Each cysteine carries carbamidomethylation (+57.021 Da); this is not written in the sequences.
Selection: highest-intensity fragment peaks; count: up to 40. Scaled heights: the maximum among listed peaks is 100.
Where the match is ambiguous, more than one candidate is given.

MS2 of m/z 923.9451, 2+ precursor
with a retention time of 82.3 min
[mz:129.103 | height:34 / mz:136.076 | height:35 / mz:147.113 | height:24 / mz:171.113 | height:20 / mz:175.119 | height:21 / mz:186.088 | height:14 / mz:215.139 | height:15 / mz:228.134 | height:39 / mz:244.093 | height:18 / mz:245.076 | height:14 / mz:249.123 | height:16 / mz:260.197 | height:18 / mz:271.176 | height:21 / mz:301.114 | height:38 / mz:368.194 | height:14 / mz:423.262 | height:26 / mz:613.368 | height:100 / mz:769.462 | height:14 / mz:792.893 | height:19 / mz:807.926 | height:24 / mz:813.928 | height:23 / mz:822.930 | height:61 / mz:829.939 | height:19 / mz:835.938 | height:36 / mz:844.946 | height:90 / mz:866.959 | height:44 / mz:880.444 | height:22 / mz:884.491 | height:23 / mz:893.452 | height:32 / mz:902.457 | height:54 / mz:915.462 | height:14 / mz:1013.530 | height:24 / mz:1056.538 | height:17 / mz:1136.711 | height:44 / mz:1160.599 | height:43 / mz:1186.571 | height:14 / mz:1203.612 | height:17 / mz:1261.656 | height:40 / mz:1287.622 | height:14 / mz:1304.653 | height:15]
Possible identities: unidentified
Precursor neutral mass: 1845.876 Da

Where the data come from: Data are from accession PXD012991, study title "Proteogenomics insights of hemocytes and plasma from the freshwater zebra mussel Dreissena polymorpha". The sample was prepared from Dreissena polymorpha. Cleavage enzyme: trypsin. Measured on Q Exactive.